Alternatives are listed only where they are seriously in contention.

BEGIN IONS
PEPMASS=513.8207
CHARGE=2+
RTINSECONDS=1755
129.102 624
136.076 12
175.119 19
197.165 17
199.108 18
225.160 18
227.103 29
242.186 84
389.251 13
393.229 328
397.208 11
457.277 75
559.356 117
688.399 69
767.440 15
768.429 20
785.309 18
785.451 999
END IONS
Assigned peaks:
y1 175.119
internal-PE-28 199.108
b2-17 225.160
internal-PE 227.103
b2 242.186
y3 389.251
y7^2 393.229
internal-PEGL 397.208
y8^2 457.277
y5 559.356
y6 688.399
y7-18 767.440
y7-17 768.429
y7 785.451
Candidates, best first:
1. LKPEGLLTR: 0.99
Error: +3.4 ppm | Explained intensity: 73% | Backbone bonds with an ion: 6 of 8 | Termini: one end was not made by the enzyme | Residues whose order the peaks leave open: G5-L6, L7-T8

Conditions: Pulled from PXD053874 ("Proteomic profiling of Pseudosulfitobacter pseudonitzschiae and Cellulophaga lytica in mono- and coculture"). Species listed for the study: Cellulophaga lytica and Pseudosulfitobacter pseudonitzschiae. Experimental condition: material: cells from agar colonies; medium: RMAR agar (1.2% agar). For digestion, trypsin was used. Acquisition details: instrument Orbitrap Exploris 480, fragmentation HCD.